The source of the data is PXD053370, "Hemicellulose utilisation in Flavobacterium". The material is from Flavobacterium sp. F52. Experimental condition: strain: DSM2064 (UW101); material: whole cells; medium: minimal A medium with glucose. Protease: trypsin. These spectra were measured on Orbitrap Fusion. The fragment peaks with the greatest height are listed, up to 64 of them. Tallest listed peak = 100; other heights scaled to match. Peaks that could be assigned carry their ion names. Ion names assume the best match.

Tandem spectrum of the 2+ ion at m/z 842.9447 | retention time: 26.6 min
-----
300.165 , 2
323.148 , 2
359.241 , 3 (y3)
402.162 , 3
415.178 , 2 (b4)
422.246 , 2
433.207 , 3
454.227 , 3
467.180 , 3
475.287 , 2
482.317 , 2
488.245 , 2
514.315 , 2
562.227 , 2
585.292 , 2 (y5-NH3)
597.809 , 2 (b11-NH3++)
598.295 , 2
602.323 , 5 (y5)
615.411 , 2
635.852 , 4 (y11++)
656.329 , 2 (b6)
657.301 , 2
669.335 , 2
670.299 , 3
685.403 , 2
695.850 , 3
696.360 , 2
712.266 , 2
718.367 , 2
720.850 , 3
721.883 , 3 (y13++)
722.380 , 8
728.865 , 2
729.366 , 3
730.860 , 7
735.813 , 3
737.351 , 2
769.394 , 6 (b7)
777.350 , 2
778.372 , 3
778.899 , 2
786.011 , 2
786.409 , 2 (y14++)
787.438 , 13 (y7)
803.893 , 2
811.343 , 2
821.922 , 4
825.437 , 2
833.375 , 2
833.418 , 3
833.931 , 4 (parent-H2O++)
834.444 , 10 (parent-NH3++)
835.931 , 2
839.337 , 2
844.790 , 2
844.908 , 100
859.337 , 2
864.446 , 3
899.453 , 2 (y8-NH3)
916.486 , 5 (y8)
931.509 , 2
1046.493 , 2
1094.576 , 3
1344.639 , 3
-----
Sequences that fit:
1) LEGDQLLEGKQDALR (near certain)
PTMs: none
Formula: C71H121N21O26
Precursor mass error: -2.6 ppm
Intensity explained: 23%
Bonds covered: 8 of 14
Measured neutral mass: 1683.875 Da
Order not shown by the fragments: G3-D4, Q5-L6, G9-K10, Q11-D12, A13-R15